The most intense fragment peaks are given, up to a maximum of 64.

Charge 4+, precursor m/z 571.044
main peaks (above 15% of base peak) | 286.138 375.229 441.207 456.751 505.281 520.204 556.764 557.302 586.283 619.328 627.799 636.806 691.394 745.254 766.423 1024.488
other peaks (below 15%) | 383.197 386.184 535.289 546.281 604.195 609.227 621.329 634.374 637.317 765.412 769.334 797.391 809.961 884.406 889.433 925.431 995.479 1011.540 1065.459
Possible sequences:
  AAHHHIEEVFTPFPVHGLDK: high
Matched intensity: 48%; Bond coverage: 7 of 19; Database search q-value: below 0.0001; Residues whose order the peaks leave open: A1-E8, P14-G17, L18-K20
Annotation: [(286.14, "int. GLD"), (375.23, "y3"), (456.75, "y8 2+"), (505.28, "y9 2+"), (586.28, "b10 2+"), (627.80, "b11-H2O 2+"), (636.81, "b11 2+"), (765.41, "y7"), (925.43, "b8"), (1024.49, "b9")]

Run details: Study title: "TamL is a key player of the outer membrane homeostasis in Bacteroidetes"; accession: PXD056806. The sample originates from Flavobacterium johnsoniae. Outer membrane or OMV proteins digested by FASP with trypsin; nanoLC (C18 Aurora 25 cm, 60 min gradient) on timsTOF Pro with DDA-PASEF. Proteolytic enzyme: trypsin. The experiment used timsTOF Pro as its mass spectrometer.